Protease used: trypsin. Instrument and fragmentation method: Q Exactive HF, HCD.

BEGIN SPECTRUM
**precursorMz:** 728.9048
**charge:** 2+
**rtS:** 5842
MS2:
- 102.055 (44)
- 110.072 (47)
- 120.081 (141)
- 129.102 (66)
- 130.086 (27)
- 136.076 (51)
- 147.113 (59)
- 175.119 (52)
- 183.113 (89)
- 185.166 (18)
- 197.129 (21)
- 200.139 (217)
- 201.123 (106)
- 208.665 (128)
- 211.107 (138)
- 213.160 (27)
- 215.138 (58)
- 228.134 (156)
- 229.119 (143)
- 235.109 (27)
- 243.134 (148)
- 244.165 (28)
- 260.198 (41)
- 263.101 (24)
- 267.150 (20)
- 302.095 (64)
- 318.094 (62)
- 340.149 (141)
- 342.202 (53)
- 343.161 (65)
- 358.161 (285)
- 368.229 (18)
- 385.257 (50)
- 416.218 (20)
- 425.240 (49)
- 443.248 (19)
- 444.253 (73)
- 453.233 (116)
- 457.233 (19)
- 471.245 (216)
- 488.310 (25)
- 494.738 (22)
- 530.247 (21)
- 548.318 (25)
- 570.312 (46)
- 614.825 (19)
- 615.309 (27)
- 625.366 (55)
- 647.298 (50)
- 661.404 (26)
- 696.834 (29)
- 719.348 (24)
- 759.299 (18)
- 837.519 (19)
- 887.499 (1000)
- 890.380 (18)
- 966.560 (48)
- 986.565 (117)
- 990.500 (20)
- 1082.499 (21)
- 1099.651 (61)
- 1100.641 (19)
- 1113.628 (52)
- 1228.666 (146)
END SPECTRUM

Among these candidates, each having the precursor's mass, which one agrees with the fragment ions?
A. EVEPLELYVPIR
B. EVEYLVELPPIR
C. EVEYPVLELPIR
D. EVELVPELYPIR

Option D: EVELVPELYPIR. How many b and y ions does each candidate match? 5 for A, 5 for B, 5 for C and 12 for D.

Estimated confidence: 99%
Identified fragments: y7 = 887.499, b3 = 358.161, b4 = 471.245, int. EL = 243.134, b2 = 229.119, b3-H2O = 340.149, b2-H2O = 211.107, y8 = 986.565, b4-H2O = 453.233, a2 = 201.123, y7^2 = 444.253, y9 = 1099.651, int. EL-CO = 215.138, int. VEL = 342.202, y1 = 175.119, imm. Y = 136.076, y3 = 385.257, b5 = 570.312, a1 = 102.055, int. LV = 213.160, y5 = 661.404, y4 = 548.318, int. VP = 197.129, a4 = 443.248, y3-NH3 = 368.229, int. LV-CO = 185.166